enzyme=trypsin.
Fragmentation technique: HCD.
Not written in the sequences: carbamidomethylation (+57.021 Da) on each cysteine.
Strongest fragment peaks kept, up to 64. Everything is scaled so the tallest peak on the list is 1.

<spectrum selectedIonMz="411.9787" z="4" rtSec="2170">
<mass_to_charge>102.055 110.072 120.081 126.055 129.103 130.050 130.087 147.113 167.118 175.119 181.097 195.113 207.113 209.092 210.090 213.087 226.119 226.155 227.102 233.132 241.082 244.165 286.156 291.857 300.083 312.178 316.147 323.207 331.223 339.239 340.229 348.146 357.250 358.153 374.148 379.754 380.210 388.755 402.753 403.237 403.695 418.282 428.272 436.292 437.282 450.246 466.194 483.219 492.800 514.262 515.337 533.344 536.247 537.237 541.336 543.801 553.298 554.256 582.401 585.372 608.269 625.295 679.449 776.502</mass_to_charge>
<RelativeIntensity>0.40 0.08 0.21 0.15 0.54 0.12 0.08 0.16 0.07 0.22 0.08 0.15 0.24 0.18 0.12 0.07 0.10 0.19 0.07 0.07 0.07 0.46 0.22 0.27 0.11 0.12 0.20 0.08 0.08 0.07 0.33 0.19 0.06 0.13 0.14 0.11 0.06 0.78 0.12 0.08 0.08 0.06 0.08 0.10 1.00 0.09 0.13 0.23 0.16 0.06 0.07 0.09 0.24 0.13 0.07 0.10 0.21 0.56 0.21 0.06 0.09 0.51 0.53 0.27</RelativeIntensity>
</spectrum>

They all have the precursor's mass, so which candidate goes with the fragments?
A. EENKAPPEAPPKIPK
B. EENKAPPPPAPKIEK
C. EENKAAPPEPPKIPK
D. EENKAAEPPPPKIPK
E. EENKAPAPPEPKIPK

Best fit: D
b and y ions matched to peaks: 6 for A, 1 for B, 6 for C, 10 for D and 4 for E.

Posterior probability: 99%
Marked peaks: 147.113: y1, 244.165: y2, 357.250: y3, 582.401: y5, 679.449: y6, 340.229: y6++, 776.502: y7, 388.755: y7++, 437.282: y8++, 291.857: y8+++, 129.103: y1-H2O, 130.087: y1-NH3, 226.155: y2-H2O, 339.239: y3-H2O, 492.800: y9-H2O++, 241.082: b2-H2O, 483.219: b4-H2O, 554.256: b5-H2O, 625.295: b6-H2O, 102.055: a1, 167.118: int. PP-CO, 195.113: int. PP, 209.092: int. EP-H2O, 227.102: int. EP, 323.207: int. PPK, 436.292: int. PPKI, 533.344: int. PPPKI